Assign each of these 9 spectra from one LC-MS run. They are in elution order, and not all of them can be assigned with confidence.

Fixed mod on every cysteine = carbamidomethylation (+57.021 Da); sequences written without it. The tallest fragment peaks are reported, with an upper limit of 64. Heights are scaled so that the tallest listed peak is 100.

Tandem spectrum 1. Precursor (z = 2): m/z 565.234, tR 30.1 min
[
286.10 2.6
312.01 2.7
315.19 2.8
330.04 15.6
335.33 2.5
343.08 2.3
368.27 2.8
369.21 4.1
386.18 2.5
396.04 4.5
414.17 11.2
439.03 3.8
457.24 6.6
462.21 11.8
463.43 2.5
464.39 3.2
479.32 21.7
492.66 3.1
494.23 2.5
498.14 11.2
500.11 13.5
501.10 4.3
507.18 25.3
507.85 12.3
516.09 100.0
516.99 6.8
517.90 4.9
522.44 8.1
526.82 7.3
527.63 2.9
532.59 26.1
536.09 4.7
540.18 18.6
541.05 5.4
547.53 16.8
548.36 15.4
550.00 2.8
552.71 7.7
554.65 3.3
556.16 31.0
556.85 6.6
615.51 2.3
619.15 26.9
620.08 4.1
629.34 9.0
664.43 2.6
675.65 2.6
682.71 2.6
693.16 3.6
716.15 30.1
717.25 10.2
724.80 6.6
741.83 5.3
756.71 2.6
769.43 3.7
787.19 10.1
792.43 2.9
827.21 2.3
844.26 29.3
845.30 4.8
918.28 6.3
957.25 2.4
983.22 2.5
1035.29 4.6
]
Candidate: GDLGASS(ph)PSMK
Match confidence: almost certain
Calculated mass: 1128.4522 Da; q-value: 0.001; From protein: AHNAK nucleoprotein (Ahnak, E9Q616); Residues: 5093-5103; Measured neutral mass: 1128.453 Da
Peak assignments: b3 286.10, b4 343.08, a5 386.18, b5 414.17, y4 462.21, y9(2+) 479.32, prec-H3PO4(2+) 516.09, prec-H2O(2+) 556.16, y5 629.34, y6 716.15, y6 13C 717.25, y7 787.19, y8-NH3 827.21, y8 844.26, y8 13C 845.30, b10 983.22

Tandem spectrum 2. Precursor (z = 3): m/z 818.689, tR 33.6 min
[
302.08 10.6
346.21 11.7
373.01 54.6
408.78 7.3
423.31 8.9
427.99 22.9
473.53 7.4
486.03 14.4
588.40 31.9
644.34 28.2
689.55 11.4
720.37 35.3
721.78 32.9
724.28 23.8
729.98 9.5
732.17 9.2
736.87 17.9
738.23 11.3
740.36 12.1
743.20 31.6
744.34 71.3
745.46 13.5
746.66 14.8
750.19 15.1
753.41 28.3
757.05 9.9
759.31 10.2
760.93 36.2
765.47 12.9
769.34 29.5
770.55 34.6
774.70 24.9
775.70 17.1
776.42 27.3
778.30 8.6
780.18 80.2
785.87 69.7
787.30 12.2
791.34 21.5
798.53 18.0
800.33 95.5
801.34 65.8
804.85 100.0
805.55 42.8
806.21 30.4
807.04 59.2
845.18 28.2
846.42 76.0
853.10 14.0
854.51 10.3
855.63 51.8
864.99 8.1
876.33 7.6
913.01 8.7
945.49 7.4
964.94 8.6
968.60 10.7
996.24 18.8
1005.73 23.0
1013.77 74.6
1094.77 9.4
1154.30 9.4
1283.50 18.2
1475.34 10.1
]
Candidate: QGGGQPSSFS(ph)PGQSQVTPQDQEK
Match confidence: more likely than not
Close rivals: QGGGQPSSFSPGQS(ph)QVTPQDQEK (less likely)
Measured neutral mass: 2453.045 Da
Peak assignments for the first candidate: y6(2+) 373.01, y7(2+) 423.31, y11(2+) 644.34, y13(2+) 721.78, y6 744.34, y6 13C 745.46, prec-H3PO4(3+) 785.87, y14(2+) 804.85, b16(2+) 805.55, b17-H3PO4(2+) 807.04, y7 845.18, b9 846.42, b18-H3PO4(2+) or b17(2+) 855.63, y16-H2O(2+) 913.01, b19(2+) 968.60, y18(2+) 1013.77

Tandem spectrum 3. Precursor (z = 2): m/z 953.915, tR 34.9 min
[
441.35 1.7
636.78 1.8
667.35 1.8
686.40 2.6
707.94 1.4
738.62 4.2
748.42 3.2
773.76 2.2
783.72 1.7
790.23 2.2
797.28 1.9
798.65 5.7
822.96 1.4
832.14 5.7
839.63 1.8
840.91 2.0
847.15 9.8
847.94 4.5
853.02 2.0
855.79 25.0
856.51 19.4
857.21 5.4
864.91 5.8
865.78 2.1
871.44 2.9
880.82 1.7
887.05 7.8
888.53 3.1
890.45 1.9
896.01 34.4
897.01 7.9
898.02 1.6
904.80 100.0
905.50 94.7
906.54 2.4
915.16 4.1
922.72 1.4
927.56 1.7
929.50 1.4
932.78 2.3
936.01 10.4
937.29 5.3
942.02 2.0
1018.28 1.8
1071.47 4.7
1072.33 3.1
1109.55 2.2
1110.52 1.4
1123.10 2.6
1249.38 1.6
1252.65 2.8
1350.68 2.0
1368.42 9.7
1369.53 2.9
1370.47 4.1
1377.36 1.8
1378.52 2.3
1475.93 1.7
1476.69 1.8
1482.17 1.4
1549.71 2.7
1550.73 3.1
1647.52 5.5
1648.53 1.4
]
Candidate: GGVTGS(ph)PEASISGS(ph)KGDLK
Match confidence: about even
Close rivals: GGVT(ph)GSPEASISGS(ph)KGDLK (less likely); GGVTGS(ph)PEASIS(ph)GSKGDLK (less likely); GGVT(ph)GSPEASIS(ph)GSKGDLK (less likely)
From protein: AHNAK nucleoprotein (Ahnak, E9Q616); Residues: 5499-5517; Measured neutral mass: 1905.815 Da
Peak assignments for the first candidate: b8-H3PO4 667.35, y7-H3PO4 686.40, y16(2+) 847.15, y8 871.44, prec-H3PO4(2+) 904.80, y10 1071.47, y10 13C 1072.33, b14-H3PO4 1249.38, y13-H2O 1350.68, y13 1368.42, y13 13C 1369.53, b17-H3PO4 1549.71, b17-H3PO4 13C 1550.73, b17 1647.52, b17 13C 1648.53

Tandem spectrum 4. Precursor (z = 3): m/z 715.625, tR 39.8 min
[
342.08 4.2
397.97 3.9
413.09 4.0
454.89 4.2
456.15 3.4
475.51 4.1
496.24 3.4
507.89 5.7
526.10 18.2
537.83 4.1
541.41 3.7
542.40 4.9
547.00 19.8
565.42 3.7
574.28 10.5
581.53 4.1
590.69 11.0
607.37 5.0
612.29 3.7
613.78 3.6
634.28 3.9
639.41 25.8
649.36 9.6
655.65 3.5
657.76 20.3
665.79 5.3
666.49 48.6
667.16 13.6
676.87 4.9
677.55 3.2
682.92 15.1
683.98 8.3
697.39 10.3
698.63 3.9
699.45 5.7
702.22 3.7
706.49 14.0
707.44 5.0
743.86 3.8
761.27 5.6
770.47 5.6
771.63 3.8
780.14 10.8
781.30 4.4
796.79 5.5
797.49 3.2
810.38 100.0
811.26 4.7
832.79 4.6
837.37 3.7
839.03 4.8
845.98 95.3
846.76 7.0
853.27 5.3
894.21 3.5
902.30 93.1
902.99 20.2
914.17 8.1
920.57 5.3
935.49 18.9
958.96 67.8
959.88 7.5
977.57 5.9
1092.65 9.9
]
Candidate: DIILAPES(ph)CEGS(ph)PSSAHSK
Match confidence: less likely
Close rivals: DIILAPESCEGS(ph)PSSAHS(ph)K (less likely); DIILAPES(ph)CEGSPSSAHS(ph)K (less likely); DIILAPESCEGS(ph)PSS(ph)AHSK (less likely)
Measured neutral mass: 2143.853 Da
Peak assignments for the first candidate: b3 342.08, b5 526.10, y11(2+) 613.78, prec-H3PO4(3+) 682.92, y12(2+) 697.39, y15-H3PO4(2+) 796.79, y14(2+) 810.38, b16-H3PO4(2+) 839.03, y15(2+) 845.98, y16(2+) 902.30, y17(2+) 958.96

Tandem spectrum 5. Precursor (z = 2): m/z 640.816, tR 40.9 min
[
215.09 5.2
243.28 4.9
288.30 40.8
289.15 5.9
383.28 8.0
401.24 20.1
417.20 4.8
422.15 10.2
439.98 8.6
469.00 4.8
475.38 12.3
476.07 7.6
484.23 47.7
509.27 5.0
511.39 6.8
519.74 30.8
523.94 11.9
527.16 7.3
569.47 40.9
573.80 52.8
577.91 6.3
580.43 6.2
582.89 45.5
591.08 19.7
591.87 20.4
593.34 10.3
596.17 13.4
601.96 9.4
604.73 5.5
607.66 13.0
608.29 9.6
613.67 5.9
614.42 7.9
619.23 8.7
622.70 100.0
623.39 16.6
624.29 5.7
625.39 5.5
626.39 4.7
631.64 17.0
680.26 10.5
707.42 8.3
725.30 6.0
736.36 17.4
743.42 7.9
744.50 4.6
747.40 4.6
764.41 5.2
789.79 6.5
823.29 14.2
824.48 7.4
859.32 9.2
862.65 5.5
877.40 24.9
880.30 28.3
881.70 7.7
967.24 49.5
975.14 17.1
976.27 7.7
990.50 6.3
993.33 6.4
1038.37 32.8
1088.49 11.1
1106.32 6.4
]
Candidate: ELASGSS(ph)PALLR
Match confidence: more likely than not
Close rivals: ELASGS(ph)SPALLR (less likely)
From protein: Mitogen-activated protein kinase-binding protein 1 (Mapkbp1, Q6NS57); Residues: 809-820; Measured neutral mass: 1279.617 Da
Peak assignments for the first candidate: a2 215.09, b2 243.28, y2 288.30, y3 or b4 401.24, b5-H2O 439.98, y9-H2O(2+) 475.38, y9(2+) 484.23, y10(2+) 519.74, y5 569.47, prec-H3PO4(2+) 591.87, b7-H3PO4 614.42, prec-H2O(2+) 631.64, y7-H3PO4 725.30, y6 736.36, y7 823.29, y7 13C 824.48, y8 or b9 880.30, y9 967.24, b10 993.33, y10 1038.37, b11-H2O 1088.49, b11 1106.32

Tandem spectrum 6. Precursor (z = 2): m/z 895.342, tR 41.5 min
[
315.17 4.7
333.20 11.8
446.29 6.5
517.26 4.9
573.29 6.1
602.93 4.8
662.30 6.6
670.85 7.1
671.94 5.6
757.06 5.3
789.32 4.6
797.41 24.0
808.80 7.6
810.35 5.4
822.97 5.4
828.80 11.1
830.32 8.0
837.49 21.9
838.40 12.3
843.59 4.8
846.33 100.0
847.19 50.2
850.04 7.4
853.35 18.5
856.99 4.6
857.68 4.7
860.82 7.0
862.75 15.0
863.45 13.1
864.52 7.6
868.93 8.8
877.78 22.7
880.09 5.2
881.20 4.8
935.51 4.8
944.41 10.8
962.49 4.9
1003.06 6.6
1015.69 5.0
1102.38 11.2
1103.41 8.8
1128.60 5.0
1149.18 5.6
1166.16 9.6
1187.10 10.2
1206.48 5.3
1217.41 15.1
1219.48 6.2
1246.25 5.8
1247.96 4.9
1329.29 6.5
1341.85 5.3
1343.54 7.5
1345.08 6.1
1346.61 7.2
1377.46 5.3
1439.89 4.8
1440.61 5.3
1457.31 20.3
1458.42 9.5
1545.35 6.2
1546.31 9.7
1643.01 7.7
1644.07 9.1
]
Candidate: NAEEEDSAS(ph)DSELWK
Match confidence: about even
Close rivals: NAEEEDS(ph)ASDSELWK (about even); NAEEEDSASDS(ph)ELWK (less likely)
From protein: Protein FRA10AC1 homolog (Fra10ac1, Q8BP78); Residues: 277-291; Measured neutral mass: 1788.669 Da
Peak assignments for the first candidate: y2 333.20, y3 446.29, b5 573.29, y5 662.30, y14-H3PO4(2+) 789.32, y7 944.41, y9 1102.38, y9 13C 1103.41, y10 1217.41, b12-H3PO4 1246.25, y11 1346.61, y12-H3PO4 1377.46, b13-NH3 1440.61, b13 1457.31, b13 13C 1458.42

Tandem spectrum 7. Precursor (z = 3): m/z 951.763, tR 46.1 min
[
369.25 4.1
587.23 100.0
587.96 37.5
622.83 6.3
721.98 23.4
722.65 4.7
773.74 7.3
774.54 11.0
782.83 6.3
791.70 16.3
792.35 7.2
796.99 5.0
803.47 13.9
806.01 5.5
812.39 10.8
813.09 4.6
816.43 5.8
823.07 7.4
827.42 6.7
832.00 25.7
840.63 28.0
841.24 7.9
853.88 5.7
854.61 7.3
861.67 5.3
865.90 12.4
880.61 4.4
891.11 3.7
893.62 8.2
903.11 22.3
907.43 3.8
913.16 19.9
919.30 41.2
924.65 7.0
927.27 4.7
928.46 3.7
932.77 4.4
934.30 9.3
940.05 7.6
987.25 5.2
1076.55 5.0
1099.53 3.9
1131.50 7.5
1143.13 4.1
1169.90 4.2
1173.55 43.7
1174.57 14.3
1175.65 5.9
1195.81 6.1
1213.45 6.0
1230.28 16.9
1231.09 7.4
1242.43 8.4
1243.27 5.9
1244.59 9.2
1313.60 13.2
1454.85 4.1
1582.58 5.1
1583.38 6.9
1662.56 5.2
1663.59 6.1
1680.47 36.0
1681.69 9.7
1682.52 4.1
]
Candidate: S(ph)PLLSASHSGNVT(ph)PTAPPYLQESSPR
Match confidence: about even
Close rivals: SPLLS(ph)ASHSGNVT(ph)PTAPPYLQESSPR (less likely); SPLLSAS(ph)HSGNVT(ph)PTAPPYLQESSPR (less likely); SPLLSASHS(ph)GNVT(ph)PTAPPYLQESSPR (less likely)
From protein: Type 2 phosphatidylinositol 4,5-bisphosphate 4-phosphatase (Pip4p2, Q9CZX7); Residues: 10-35; Measured neutral mass: 2852.267 Da
Peak assignments for the first candidate: y10(2+) 587.23, y11(2+) 622.83, y13(2+) 721.98, b16-H3PO4(2+) 791.70, y14-H2O(2+) 803.47, y14(2+) 812.39, y15-H3PO4(2+) 813.09, y7 816.43, b16-H2O(2+) 832.00, b17-H3PO4(2+) or b16(2+) 840.63, prec-H3PO4(3+) 919.30, y9 1076.55, y10 1173.55, y10 13C 1174.57, b12-NH3 1213.45, b12 or y23-NH3(2+) 1230.28, b24-H3PO4(2+) 1242.43, y11 1244.59, b13-H3PO4 1313.60, b16-H3PO4 1582.58, b16-H2O 1662.56, b16-NH3 1663.59, b16 1680.47

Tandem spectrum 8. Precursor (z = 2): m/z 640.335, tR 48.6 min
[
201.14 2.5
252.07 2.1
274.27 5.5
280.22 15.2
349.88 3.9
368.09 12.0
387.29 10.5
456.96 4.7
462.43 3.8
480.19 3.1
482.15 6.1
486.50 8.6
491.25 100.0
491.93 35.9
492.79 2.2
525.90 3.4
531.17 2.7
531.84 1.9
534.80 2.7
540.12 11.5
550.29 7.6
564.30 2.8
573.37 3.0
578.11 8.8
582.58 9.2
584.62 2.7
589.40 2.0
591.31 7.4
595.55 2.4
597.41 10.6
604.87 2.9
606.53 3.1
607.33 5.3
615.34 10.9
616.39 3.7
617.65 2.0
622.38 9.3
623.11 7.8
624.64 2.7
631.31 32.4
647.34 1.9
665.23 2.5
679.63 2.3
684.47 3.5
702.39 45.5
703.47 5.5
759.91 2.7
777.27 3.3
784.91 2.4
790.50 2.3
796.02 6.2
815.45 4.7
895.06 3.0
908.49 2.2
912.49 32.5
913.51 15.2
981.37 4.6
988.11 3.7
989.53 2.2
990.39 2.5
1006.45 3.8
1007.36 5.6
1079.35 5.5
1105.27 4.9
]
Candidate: LSS(ph)PLSEVIVR
Match confidence: almost certain
Calculated mass: 1278.6585 Da; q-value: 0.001; From protein: DNA topoisomerase 2-binding protein 1 (Topbp1, Q6ZQF0); Residues: 861-871; Measured neutral mass: 1278.655 Da
Peak assignments: b2 201.14, y2 274.27, b3 368.09, y3 387.29, b5-H3PO4 480.19, y4 486.50, y9-H3PO4(2+) 491.25, y10-H3PO4(2+) 534.80, y9(2+) 540.12, a5 550.29, b5 578.11, y5-H2O 597.41, y5 615.34, y5 13C 616.39, prec-H2O(2+) 631.31, b6-H2O 647.34, b6 665.23, y6-H2O 684.47, y6 702.39, y6 13C 703.47, y7 815.45, b9-H3PO4 908.49, y8 912.49, y8 13C 913.51, b9 1006.45

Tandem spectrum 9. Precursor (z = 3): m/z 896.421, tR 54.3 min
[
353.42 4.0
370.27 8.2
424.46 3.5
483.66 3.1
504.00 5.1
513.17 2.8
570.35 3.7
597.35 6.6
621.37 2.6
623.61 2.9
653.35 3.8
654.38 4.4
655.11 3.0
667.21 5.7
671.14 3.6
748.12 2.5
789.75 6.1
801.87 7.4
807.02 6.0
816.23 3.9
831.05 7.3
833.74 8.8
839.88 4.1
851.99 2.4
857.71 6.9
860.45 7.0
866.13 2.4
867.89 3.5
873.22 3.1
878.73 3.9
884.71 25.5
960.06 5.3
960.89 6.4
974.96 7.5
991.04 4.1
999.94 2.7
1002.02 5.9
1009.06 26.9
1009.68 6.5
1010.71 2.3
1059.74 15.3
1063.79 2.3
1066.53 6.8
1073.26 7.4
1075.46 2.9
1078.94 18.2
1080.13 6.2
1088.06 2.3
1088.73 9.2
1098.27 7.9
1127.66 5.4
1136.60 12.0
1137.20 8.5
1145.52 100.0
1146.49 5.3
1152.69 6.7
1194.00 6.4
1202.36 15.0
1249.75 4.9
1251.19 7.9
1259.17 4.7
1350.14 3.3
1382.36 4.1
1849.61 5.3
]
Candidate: GLNLDGTPALSTLGGFS(ph)PASKPSS(ph)PR
Match confidence: about even
Close rivals: GLNLDGTPALSTLGGFS(ph)PASKPS(ph)SPR (less likely); GLNLDGTPALS(ph)TLGGFSPASKPSS(ph)PR (less likely); GLNLDGTPALSTLGGFSPASKPS(ph)S(ph)PR (less likely)
Measured neutral mass: 2686.241 Da
Peak assignments for the first candidate: a4 370.27, b5 513.17, b6 570.35, b7-NH3 654.38, b7 671.14, y24-H2O(3+) 833.74, y19(2+) 1009.06, y20(2+) 1059.74, y10-H3PO4 1075.46, y21-H2O(2+) 1078.94, y21(2+) 1088.06, y22-H2O(2+) 1136.60, y22(2+) 1145.52, y23(2+) 1202.36, y24(2+) 1259.17

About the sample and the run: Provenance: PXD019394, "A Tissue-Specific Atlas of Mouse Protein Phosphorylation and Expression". Biological source: Mus musculus. Conditions of this sample: run type: fraction series; material: testis; extract: phosphopeptides, SCX-IMAC enrichment; fraction: 4. Enzyme used for proteolysis: trypsin. Acquisition: CID on LTQ Orbitrap. Fragment masses are of low resolution, good to about 0.5 m/z.